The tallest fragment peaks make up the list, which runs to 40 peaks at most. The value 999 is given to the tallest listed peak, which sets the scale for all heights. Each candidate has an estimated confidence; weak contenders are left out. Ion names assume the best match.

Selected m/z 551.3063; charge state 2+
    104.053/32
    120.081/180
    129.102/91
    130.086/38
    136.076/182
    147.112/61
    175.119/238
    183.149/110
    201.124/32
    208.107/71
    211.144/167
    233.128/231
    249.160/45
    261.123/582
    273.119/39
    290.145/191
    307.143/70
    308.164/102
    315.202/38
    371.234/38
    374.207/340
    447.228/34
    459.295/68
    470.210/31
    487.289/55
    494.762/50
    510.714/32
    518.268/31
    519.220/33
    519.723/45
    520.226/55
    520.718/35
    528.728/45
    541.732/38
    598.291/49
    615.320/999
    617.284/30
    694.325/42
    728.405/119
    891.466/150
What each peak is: 175.12 y1+; 447.23 y4+; 518.27 y5+; 615.32 y6+; 308.16 y6++; 728.41 y7+; 891.47 y8+; 494.76 y9++; 211.14 b2+; 374.21 b3+; 487.29 b4+; 598.29 y6-NH3+; 183.15 a2+; 459.30 a4+; 233.13 internal PY-CO; 261.12 internal PY; 273.12 internal GQS; 136.08 immonium Y
Top candidate: IPYIPAGQSR, 0.99
Elemental formula: C50H80N14O14 | Calculated monoisotopic mass: 1100.5978 Da | Precursor error: +0.2 ppm | Bonds covered: 7 of 9 | From protein: Uncharacterized protein isoform X1 (LOC106605344, A0A1S3RWS0) | Position in protein: 457-466 | Species: Salmo salar | Measured neutral mass: 1100.598 Da | Residues the ladder does not order: G7-S9

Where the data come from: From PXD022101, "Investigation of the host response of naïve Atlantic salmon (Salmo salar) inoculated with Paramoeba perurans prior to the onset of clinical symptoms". In terms of species, the sample is from Salmo salar. Conditions of this sample: material: blood serum. Digestion protease: trypsin. Acquisition details: instrument Q Exactive, fragmentation HCD.